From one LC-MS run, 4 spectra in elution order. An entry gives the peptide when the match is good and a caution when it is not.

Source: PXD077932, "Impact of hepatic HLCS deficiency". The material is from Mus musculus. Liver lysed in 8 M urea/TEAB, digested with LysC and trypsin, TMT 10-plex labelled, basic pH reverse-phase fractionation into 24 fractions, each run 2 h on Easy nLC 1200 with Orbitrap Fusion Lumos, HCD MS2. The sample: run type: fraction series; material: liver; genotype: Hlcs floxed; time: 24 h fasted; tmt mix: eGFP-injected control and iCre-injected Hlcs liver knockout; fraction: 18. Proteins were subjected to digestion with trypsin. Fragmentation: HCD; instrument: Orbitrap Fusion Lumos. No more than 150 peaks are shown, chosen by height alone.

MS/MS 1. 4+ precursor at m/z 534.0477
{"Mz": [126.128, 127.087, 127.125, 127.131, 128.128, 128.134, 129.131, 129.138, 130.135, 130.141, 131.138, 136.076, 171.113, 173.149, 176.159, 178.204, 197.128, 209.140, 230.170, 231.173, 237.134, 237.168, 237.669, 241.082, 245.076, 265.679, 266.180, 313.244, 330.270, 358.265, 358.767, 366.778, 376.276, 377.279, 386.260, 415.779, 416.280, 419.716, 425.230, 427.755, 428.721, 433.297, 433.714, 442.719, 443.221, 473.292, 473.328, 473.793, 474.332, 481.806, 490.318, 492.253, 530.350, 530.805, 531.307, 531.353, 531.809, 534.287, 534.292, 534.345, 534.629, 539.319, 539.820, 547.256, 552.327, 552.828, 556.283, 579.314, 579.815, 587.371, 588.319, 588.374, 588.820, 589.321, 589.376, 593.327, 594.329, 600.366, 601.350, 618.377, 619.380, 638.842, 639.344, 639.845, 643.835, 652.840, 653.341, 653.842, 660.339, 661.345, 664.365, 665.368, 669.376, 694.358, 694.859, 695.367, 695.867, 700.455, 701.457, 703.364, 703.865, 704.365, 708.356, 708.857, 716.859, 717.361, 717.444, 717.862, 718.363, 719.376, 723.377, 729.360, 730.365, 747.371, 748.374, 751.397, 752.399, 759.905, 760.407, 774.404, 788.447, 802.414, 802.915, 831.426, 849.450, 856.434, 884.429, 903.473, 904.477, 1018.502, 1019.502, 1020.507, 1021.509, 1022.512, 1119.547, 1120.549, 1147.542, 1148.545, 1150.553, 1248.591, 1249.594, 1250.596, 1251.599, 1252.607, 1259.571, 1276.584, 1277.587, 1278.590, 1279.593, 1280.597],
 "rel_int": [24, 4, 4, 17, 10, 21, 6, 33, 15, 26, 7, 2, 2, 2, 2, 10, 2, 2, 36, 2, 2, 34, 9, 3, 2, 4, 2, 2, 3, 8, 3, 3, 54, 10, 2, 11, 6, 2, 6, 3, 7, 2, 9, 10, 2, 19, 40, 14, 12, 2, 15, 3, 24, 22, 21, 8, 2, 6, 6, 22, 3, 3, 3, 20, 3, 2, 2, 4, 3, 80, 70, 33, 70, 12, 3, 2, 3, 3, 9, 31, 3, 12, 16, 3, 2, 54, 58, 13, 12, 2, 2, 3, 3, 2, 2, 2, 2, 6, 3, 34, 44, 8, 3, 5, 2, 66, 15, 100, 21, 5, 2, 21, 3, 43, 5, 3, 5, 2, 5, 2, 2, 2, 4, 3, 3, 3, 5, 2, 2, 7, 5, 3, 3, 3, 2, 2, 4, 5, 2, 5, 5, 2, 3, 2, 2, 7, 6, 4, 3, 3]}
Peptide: (+229.16)-KK(+229.16)DDDDEEIGGPK(+229.16) - medium or K(+229.16)K(+229.16)DDDDEEIGGPK(+229.16) - very low
From protein: N-alpha-acetyltransferase 15, NatA auxiliary subunit (Naa15, Q80UM3)
Peak labels for the leading candidate:
- 126.13: reporter ion
- 127.13: reporter ion
- 127.13: reporter ion
- 128.13: reporter ion
- 128.13: reporter ion
- 129.13: reporter ion
- 129.14: reporter ion
- 130.14: reporter ion
- 130.14: reporter ion
- 131.14: reporter ion
- 171.11: int IG
- 230.17: cleaved tag
- 231.17: cleaved tag isotope
- 237.17: y2++
- 237.67: y2++ isotope
- 245.08: int DE
- 265.68: y3++
- 266.18: y3++ isotope
- 330.27: a1
- 358.27: b1
- 376.28: y1
- 377.28: y1 isotope
- 415.78: b3++
- 416.28: b3++ isotope
- 473.29: b4++
- 473.33: y2
- 473.79: b4++ isotope
- 474.33: y2 isotope
- 530.35: y3
- 530.81: b5++
- 531.31: b5++ isotope
- 531.35: y3 isotope
- 531.81: b5++ 2nd isotope
- 579.31: b6-H2O++
- 579.82: b6-H2O++ isotope
- 587.37: y4
- 588.32: b6++
- 588.37: y4 isotope
- 588.82: b6++ isotope
- 589.32: b6++ 2nd isotope
- 589.38: y4 2nd isotope
- 643.84: b7-H2O++
- 652.84: b7++
- 653.34: b7++ isotope
- 653.84: b7++ 2nd isotope
- 700.46: y5
- 701.46: y5 isotope
- 708.36: b8-H2O++
- 708.86: b8-H2O++ isotope
- 717.36: b8++
- 717.86: b8++ isotope
- 718.36: b8++ 2nd isotope
- 802.41: b10++

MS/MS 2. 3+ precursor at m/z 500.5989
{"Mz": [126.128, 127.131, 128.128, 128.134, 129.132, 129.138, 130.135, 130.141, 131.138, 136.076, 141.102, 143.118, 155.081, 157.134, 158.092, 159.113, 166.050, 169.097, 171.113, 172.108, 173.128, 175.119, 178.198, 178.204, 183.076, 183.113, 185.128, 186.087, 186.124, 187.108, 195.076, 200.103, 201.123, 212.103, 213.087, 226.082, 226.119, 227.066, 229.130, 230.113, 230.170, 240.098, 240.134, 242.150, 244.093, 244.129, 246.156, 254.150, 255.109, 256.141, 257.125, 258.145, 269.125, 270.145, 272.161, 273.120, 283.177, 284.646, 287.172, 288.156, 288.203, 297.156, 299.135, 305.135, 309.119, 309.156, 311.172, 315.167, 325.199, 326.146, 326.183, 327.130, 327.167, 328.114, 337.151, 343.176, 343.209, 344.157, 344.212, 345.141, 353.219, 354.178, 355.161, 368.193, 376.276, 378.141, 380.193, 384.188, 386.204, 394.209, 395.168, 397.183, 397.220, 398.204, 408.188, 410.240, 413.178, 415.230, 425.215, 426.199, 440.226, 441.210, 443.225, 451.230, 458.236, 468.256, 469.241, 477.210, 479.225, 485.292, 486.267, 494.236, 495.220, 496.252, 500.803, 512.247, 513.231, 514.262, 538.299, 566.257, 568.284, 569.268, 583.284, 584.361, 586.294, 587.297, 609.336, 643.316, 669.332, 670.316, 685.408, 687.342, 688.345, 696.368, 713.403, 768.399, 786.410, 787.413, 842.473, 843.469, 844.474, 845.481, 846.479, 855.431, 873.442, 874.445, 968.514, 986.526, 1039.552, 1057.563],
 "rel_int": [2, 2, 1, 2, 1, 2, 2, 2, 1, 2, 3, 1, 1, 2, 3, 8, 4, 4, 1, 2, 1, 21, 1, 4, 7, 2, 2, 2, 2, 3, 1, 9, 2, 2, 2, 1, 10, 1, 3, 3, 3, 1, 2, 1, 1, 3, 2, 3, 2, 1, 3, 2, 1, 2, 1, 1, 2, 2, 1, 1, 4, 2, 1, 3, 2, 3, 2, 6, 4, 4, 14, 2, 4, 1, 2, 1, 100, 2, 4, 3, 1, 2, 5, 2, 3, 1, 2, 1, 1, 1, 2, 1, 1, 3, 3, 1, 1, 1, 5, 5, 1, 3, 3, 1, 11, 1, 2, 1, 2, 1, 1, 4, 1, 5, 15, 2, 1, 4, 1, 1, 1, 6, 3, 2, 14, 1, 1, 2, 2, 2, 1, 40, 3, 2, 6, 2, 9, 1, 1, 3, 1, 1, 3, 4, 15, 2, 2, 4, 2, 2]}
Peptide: AQGSVALSVTQDPAR - high
PTMs: none; Formula: C62H106N20O23; Precursor error: +0.6 ppm; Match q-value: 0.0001; From protein: 3-hydroxyanthranilate 3,4-dioxygenase (Haao, Q78JT3); Order not fixed by the main ion series: A1-Q2
Peak labels:
- 126.13: reporter ion
- 127.13: reporter ion
- 128.13: reporter ion
- 128.13: reporter ion
- 129.13: reporter ion
- 129.14: reporter ion
- 130.14: reporter ion
- 130.14: reporter ion
- 131.14: reporter ion
- 141.10: int PA-CO
- 143.12: int VA-CO
- 157.13: int AL-CO
- 158.09: y1-NH3
- 159.11: int SV-CO
- 169.10: int PA
- 171.11: int VA
- 172.11: y3++
- 173.13: int LS-CO
- 175.12: y1
- 183.08: b2-NH3
- 183.11: int LS-H2O
- 185.13: int AL
- 186.09: int QG
- 187.11: int SV
- 200.10: b2
- 201.12: int LS
- 212.10: int TQ-H2O
- 213.09: int DP
- 226.12: int GSV-H2O
- 229.13: a3
- 230.11: int TQ
- 240.10: b3-NH3
- 240.13: int SVA-H2O
- 244.09: int QD
- 244.13: int GSV
- 246.16: y2
- 254.15: int ALS-H2O
- 255.11: int QGS-H2O
- 257.13: b3
- 258.15: int SVA
- 270.15: int SVT-H2O
- 272.16: int ALS
- 273.12: int QGS
- 284.65: y5-H2O++
- 288.16: int SVT
- 315.17: int GSVA
- 325.20: y3-H2O
- 326.15: b4-H2O
- 326.18: y3-NH3
- 327.13: b4-NH3
- 343.21: y3
- 344.16: b4
- 344.21: y3 isotope
- 345.14: int TQD
- 415.23: a5
- 425.22: b5-H2O
- 426.20: b5-NH3
- 440.23: y4-H2O
- 441.21: y4-NH3
- 443.23: b5
- 458.24: y4
- 486.27: a6
- 496.25: b6-H2O
- 514.26: b6
- 568.28: y5-H2O
- 569.27: y5-NH3
- 586.29: y5
- 587.30: y5 isotope
- 609.34: b7-H2O
- 669.33: y6-H2O
- 670.32: y6-NH3
- 687.34: y6
- 688.35: y6 isotope
- 696.37: b8-H2O
- 768.40: y7-H2O
- 786.41: y7
- 787.41: y7 isotope
- 855.43: y8-H2O
- 873.44: y8
- 874.45: y8 isotope
- 968.51: y9-H2O
- 986.53: y9
- 1039.55: y10-H2O
- 1057.56: y10

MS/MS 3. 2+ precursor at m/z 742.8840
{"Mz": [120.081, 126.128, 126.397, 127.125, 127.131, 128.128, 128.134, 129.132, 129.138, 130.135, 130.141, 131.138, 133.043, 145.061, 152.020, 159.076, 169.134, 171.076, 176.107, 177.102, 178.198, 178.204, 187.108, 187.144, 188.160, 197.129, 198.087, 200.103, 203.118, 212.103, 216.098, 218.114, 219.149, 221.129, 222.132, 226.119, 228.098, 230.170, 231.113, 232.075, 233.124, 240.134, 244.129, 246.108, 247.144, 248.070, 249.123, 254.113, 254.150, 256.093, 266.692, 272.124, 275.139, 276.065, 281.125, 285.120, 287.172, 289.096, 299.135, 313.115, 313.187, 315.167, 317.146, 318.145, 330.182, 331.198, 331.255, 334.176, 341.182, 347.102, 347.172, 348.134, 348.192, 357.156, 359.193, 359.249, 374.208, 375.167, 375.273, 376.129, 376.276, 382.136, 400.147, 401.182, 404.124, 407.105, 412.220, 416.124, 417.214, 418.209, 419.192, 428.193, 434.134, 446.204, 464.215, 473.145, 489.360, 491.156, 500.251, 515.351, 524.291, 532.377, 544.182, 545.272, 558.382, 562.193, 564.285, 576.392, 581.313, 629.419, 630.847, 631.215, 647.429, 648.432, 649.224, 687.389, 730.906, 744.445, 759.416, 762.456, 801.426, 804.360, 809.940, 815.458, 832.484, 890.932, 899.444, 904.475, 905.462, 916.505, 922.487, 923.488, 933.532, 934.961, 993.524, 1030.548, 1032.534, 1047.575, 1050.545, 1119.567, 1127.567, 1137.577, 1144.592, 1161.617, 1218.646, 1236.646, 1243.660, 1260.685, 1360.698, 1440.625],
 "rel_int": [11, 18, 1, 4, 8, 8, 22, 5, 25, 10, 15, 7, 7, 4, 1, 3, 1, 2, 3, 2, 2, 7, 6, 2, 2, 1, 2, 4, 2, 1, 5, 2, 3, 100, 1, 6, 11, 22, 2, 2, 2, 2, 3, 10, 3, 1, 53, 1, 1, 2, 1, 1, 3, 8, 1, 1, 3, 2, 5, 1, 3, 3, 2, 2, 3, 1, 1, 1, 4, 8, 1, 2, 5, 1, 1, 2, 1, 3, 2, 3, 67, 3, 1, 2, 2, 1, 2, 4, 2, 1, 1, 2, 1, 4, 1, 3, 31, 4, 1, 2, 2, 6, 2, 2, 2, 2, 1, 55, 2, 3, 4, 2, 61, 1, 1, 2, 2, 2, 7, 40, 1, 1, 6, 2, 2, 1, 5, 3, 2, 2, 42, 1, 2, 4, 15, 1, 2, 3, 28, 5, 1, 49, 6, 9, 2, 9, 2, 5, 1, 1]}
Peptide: TFVSGAC(+57.02)DASIK(+229.16) - high
PTMs: carbamidomethylation on C7 and a TMT 6/10/11-plex tag on K12; Formula: C61[13C]4H106N15[15N]O21S; Precursor error: -0.6 ppm; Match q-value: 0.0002; From protein: Guanine nucleotide-binding protein G(I)/G(S)/G(T) subunit beta-2 (Gnb2, P62880); Order not fixed by the main ion series: T1-F2
Peak labels:
- 120.08: immonium F
- 126.13: reporter ion
- 127.13: reporter ion
- 127.13: reporter ion
- 128.13: reporter ion
- 128.13: reporter ion
- 129.13: reporter ion
- 129.14: reporter ion
- 130.14: reporter ion
- 130.14: reporter ion
- 131.14: reporter ion
- 133.04: immonium C(cam)
- 145.06: int SG
- 159.08: int AS
- 187.11: int VS
- 198.09: int SGA-H2O
- 216.10: int SGA
- 219.15: int FV-CO
- 221.13: a2
- 222.13: a2 isotope
- 226.12: int VSG-H2O
- 230.17: cleaved tag
- 231.11: b2-H2O
- 232.08: int AC(+57.02)
- 244.13: int VSG
- 247.14: int FV
- 248.07: int C(+57.02)D-CO
- 249.12: b2
- 276.07: int C(+57.02)D
- 289.10: int GAC(+57.02)
- 315.17: int VSGA
- 330.18: b3-H2O
- 334.18: int FVS
- 347.10: int AC(+57.02)D
- 348.19: b3
- 359.25: y1-NH3
- 376.13: int SGAC(+57.02)
- 376.28: y1
- 404.12: int GAC(+57.02)D
- 417.21: b4-H2O
- 434.13: int C(+57.02)DAS
- 489.36: y2
- 545.27: b6-H2O
- 558.38: y3-H2O
- 576.39: y3
- 629.42: y4-H2O
- 647.43: y4
- 648.43: y4 isotope
- 762.46: y5
- 904.48: y6-H2O
- 905.46: y6-NH3
- 922.49: y6
- 923.49: y6 isotope
- 993.52: y7
- 1032.53: y8-H2O
- 1050.55: y8
- 1119.57: y9-H2O
- 1137.58: y9
- 1218.65: y10-H2O
- 1236.65: y10

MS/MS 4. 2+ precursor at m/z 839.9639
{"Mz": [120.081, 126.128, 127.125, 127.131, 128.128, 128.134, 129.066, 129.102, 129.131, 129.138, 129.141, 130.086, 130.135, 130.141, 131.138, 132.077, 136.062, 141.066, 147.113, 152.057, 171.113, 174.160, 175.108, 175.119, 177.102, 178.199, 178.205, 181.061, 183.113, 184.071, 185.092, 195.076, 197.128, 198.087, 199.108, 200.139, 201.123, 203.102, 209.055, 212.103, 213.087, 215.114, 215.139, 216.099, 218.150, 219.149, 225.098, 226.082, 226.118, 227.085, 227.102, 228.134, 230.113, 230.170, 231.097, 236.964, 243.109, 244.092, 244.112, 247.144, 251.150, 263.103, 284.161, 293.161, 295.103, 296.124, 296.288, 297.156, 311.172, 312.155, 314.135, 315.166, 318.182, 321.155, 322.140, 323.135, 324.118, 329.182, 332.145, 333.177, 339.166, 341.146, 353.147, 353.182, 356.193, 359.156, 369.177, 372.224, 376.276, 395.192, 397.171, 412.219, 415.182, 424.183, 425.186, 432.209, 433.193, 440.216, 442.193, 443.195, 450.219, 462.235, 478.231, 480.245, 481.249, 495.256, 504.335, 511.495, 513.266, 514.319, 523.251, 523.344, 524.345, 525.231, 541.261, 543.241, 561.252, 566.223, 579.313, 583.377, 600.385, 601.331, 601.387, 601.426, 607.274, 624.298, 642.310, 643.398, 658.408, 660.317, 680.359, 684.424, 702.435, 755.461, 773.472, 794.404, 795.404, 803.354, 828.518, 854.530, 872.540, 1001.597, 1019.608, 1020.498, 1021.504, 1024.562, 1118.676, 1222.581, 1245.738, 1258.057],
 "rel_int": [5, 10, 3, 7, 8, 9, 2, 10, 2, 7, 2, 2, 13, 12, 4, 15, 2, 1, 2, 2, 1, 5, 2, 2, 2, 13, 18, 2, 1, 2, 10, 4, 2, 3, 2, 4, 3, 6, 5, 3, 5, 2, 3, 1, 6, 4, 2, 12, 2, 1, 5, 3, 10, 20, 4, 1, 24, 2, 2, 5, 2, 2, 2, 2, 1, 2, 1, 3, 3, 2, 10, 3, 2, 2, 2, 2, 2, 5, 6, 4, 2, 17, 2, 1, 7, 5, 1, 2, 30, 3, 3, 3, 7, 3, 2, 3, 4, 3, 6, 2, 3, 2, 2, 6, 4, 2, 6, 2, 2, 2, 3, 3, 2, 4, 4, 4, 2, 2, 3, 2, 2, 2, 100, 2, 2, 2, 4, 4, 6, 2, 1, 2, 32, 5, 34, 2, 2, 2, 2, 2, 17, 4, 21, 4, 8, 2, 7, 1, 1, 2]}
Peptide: TTETQVFVATPQK(+229.16) - high
PTMs: a TMT 6/10/11-plex tag on K13; Formula: C72[13C]4H124N17[15N]O24; Precursor error: -0.5 ppm; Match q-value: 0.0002; From protein: Histidine--tRNA ligase, mitochondrial (Hars2, Q99KK9); Order not fixed by the main ion series: none
Peak labels:
- 120.08: immonium F
- 126.13: reporter ion
- 127.13: reporter ion
- 127.13: reporter ion
- 128.13: reporter ion
- 128.13: reporter ion
- 129.13: reporter ion
- 129.14: reporter ion
- 129.14: reporter ion
- 130.14: reporter ion
- 130.14: reporter ion
- 131.14: reporter ion
- 171.11: int VA
- 175.11: a2
- 185.09: b2-H2O
- 199.11: int TP
- 200.14: int QV-CO
- 203.10: b2
- 212.10: int TQ-H2O
- 213.09: int TE-H2O
- 219.15: int VF-CO
- 226.12: int PQ
- 228.13: int QV
- 230.11: int TQ
- 230.17: cleaved tag
- 231.10: int TE
- 247.14: int VF
- 311.17: int TQV-H2O
- 314.14: b3-H2O
- 318.18: int FVA
- 329.18: int TQV
- 332.15: b3
- 341.15: int ETQ-H2O
- 359.16: int ETQ
- 376.28: y1
- 415.18: b4-H2O
- 433.19: b4
- 504.34: y2
- 543.24: b5-H2O
- 561.25: b5
- 583.38: y3-H2O
- 601.39: y3
- 642.31: b6-H2O
- 660.32: b6
- 684.42: y4-H2O
- 702.44: y4
- 755.46: y5-H2O
- 773.47: y5
- 854.53: y6-H2O
- 872.54: y6
- 1001.60: y7-H2O
- 1019.61: y7
- 1118.68: y8